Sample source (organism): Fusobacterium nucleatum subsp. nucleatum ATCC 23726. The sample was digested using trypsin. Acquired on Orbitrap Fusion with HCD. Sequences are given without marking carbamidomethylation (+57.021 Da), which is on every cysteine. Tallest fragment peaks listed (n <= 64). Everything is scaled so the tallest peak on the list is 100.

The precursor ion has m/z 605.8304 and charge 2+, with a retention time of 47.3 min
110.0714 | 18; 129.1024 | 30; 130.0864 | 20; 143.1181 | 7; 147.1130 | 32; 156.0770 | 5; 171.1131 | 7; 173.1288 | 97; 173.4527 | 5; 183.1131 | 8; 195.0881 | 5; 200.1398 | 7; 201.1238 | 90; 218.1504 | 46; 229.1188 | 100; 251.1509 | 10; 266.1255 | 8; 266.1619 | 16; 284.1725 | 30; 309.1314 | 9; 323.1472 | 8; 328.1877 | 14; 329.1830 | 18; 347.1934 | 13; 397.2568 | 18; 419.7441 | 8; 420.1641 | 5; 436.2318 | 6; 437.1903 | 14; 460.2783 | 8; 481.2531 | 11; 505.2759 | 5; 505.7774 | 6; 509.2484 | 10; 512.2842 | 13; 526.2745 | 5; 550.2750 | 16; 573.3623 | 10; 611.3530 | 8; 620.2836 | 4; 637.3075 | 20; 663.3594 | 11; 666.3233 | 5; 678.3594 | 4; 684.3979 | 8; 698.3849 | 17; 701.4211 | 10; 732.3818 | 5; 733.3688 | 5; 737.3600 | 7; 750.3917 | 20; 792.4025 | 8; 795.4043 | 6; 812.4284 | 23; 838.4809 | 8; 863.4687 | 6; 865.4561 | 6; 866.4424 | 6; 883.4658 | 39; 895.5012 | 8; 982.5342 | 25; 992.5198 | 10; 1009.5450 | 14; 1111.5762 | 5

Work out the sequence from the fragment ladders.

The neutral mass of the precursor (m/z 605.8304, 2+) is 1209.646 Da.

The y-ion series, read from the C-terminus, with a start of 19.018 (water plus a proton):
y1 147.1130: +128.0952 = K
y2 284.1725: +137.0595 = H
y3 397.2568: +113.0843 = L/I
y4 512.2842: +115.0274 = D
y5 611.3530: +99.0688 = V
y6 698.3849: +87.0319 = S
y7 812.4284: +114.0435 = N
y8 883.4658: +71.0374 = A
y9 982.5342: +99.0684 = V
y10 1111.5762: +129.0420 = E
Step from the final y ion to the whole peptide (MH+): 99.08 = V

The b series goes from the N-terminus, and its starting value is a proton (1.007):
b2 229.1188: +228.1115 = a gap that could be D + L/I, or E + V, or M + P
b3 328.1877: +99.0689 = V

The match is VEVANSVDLHK (calculated mass 1209.635 Da). The masses do not tell L from I, so that choice is not read from the ladders.

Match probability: 90%
Identified fragments: immonium H = 110.0714, y1-18 = 129.1024, y1-17 = 130.0864, int(VA-28) = 143.1181, y1 = 147.1130, int(VA) = 171.1131, a2 = 201.1238, b2 = 229.1188, int(LH) = 251.1509, y2-18 = 266.1619, y2 = 284.1725, b3 = 328.1877, y3 = 397.2568, y4 = 512.2842, y5 = 611.3530, y6 = 698.3849, y7-17 = 795.4043, y7 = 812.4284, y8-18 = 865.4561, y8-17 = 866.4424, y8 = 883.4658, y9 = 982.5342, y10 = 1111.5762
Probably co-isolated: SINGHQLIEAK (2+), giving y2 = 218.1504, y3 = 347.1934, y4 = 460.2783, b5 = 509.2484, y5 = 573.3623, b6 = 637.3075, y6 = 701.4211, b7 = 750.3917, y7 = 838.4809, y8 = 895.5012, b9 = 992.5198, y9 = 1009.5450